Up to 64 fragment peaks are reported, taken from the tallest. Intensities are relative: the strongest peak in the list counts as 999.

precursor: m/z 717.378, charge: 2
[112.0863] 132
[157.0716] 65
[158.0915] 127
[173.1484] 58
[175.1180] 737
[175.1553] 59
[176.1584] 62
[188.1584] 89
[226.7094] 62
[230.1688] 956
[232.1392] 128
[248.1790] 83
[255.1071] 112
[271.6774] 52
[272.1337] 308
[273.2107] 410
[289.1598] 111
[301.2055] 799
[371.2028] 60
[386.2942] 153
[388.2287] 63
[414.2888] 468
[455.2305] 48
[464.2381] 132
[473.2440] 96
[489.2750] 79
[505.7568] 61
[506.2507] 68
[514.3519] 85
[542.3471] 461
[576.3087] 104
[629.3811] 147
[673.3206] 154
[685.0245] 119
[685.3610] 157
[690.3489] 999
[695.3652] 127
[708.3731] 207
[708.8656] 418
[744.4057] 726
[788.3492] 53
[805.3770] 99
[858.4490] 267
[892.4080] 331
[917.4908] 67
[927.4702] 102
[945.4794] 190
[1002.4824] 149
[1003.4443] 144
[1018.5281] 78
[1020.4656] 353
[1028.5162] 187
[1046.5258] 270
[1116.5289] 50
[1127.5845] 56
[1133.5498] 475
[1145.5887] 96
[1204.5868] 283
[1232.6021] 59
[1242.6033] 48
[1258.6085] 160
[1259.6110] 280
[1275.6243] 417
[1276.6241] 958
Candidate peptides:
#1 [TMT6plex]-ALQSDNSTVNR 0.99
Modified residues: a TMT 6/10/11-plex tag on the N-terminus; Elemental formula: C55[13C]4H101N18[15N]O22; Matched intensity: 73%; Cleavages seen: 10 of 10; Order taken from the database: none
Fragment assignments: 112.0863 (immonium R-17), 158.0915 (y1-17), 175.1180 (y1), 230.1688 (intact tag), 272.1337 (y2-17), 273.2107 (a1), 289.1598 (y2), 301.2055 (b1), 371.2028 (y3-17), 386.2942 (a2), 388.2287 (y3), 414.2888 (b2), 489.2750 (y4), 514.3519 (a3), 542.3471 (b3), 576.3087 (y5), 629.3811 (b4), 673.3206 (y6-17), 690.3489 (y6), 708.3731 (precursor-18^2), 708.8656 (precursor-17^2), 744.4057 (b5), 788.3492 (y7-17), 805.3770 (y7), 858.4490 (b6), 892.4080 (y8), 917.4908 (a7), 927.4702 (b7-18), 945.4794 (b7), 1003.4443 (y9-17), 1018.5281 (a8), 1020.4656 (y9), 1028.5162 (b8-18), 1046.5258 (b8), 1116.5289 (y10-17), 1127.5845 (b9-18), 1133.5498 (y10), 1145.5887 (b9), 1242.6033 (b10-17)

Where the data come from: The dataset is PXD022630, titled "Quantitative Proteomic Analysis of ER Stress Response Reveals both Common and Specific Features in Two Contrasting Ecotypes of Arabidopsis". Species: Arabidopsis thaliana. Experimental condition: material: whole seedlings. Enzyme used for proteolysis: trypsin. Fragmentation: HCD; instrument: Q Exactive.